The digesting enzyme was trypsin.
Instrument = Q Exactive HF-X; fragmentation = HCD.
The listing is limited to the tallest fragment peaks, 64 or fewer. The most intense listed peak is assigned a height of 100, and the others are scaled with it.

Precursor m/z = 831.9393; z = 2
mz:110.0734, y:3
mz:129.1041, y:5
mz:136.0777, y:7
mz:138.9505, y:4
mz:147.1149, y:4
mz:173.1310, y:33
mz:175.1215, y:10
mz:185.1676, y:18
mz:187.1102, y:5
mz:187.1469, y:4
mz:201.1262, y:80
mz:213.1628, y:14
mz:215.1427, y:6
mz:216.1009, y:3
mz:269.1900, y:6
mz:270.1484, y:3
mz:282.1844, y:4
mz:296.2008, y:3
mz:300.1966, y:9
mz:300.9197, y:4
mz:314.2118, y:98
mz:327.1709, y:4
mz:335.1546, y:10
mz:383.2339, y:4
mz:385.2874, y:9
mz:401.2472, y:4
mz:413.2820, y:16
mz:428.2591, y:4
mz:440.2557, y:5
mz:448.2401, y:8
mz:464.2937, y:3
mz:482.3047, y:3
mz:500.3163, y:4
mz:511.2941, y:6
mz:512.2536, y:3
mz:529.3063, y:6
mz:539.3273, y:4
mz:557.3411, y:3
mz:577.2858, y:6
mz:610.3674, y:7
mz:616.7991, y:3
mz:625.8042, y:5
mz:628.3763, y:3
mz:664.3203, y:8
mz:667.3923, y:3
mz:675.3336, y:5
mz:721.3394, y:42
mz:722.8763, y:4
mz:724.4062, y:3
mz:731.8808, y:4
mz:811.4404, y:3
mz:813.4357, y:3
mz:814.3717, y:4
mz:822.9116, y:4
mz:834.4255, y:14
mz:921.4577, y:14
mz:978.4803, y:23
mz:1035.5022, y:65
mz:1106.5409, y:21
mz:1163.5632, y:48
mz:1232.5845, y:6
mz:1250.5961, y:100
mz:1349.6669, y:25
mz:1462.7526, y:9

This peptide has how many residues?
Residues: 17.

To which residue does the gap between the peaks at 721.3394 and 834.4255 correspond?
The step is 113.0861; leucine or isoleucine (L/I) has residue mass 113.0841 and matches it.

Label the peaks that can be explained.
175.1215 y1 | 335.1546 y2 | 448.2401 y3 | 577.2858 y4 | 664.3203 y5 | 721.3394 y6 | 834.4255 y7 | 921.4577 y8 | 978.4803 y9 | 1035.5022 y10 | 1106.5409 y11 | 1163.5632 y12 | 1250.5961 y13 | 625.8042 y13^2 | 1349.6669 y14 | 675.3336 y14^2 | 1462.7526 y15 | 731.8808 y15^2 | 201.1262 b2 | 314.2118 b3 | 413.2820 b4 | 500.3163 b5 | 557.3411 b6 | 628.3763 b7 | 1232.5845 y13-H2O | 616.7991 y13-H2O^2 | 722.8763 y15-H2O^2 | 296.2008 b3-H2O | 482.3047 b5-H2O | 539.3273 b6-H2O | 610.3674 b7-H2O | 667.3923 b8-H2O | 724.4062 b9-H2O | 811.4404 b10-H2O | 173.1310 a2 | 385.2874 a4 | 185.1676 int(VL-CO) | 187.1102 int(VS) | 213.1628 int(VL) | 216.1009 int(SGA) | 282.1844 int(LVS-H2O) | 300.1966 int(LVS)

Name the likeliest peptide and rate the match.
TVLVSGAGGSIGSEIC[+57.0215]R
Confidence: firm, 99%

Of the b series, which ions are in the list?
b2, b3, b4, b5, b6 and b7.

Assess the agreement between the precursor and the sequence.
That is an error of +14.1 ppm, since the calculated m/z is 831.9276.

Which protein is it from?
Polysaccharide biosynthesis protein (CKN69_01930, A0A2R7ZYX8, Carnobacterium divergens), residues 281 to 297; number of other genes with the same peptide: 2.